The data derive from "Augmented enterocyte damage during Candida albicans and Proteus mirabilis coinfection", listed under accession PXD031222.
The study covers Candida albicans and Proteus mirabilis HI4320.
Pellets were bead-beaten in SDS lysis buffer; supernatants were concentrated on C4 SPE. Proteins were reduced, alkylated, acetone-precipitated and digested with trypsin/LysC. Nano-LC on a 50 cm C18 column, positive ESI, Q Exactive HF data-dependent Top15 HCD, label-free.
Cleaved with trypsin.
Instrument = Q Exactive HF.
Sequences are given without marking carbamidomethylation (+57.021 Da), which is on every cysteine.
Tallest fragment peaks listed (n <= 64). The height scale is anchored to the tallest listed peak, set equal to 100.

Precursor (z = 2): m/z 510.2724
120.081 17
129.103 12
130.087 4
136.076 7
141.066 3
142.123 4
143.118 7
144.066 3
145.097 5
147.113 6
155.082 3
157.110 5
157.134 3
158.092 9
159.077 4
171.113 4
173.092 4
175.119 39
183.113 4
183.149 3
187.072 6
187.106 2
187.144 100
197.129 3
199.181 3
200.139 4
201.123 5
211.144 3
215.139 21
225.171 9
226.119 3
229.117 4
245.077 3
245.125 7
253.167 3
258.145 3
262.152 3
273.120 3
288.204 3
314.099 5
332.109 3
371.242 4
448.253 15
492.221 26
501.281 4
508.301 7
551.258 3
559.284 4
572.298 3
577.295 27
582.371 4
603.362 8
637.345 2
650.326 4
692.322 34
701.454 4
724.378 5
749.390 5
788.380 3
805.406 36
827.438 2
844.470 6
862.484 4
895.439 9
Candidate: TLIDESVSR - confident
PTMs: none; Calculated mass: 1018.5295 Da; Precursor error: +0.7 ppm; Matched intensity: 59%; Cleavages seen: 6 of 8; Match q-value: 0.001; Protein: Methyl-accepting chemotaxis protein (PMI1665, B4EYQ0); Location: 420-428; Protein's organism: Proteus mirabilis; Observed mass: 1018.530 Da; Order not fixed by the main ion series: T1-L2, S6-V7
Identified fragments: 175.119 [y(1)], 262.152 [y(2)], 448.253 [y(4)], 577.295 [y(5)], 692.322 [y(6)], 805.406 [y(7)], 215.139 [b(2)], 572.298 [b(5)], 157.110 [y(1)-H2O], 158.092 [y(1)-NH3], 245.125 [y(2)-NH3], 559.284 [y(5)-H2O], 788.380 [y(7)-NH3], 197.129 [b(2)-H2O], 187.144 [a(2)], 187.106 [int. SV], 201.123 [int. ID-CO], 229.117 [int. ID], 245.077 [int. DE], 314.099 [int. DES-H2O], 332.109 [int. DES]
Probably co-isolated: RLVVGGFDR (2+, m/z 509.79): 551.258 [y(5)], 582.371 [b(6)], 650.326 [y(6)], 749.390 [y(7)], 844.470 [b(8)], 862.484 [y(8)]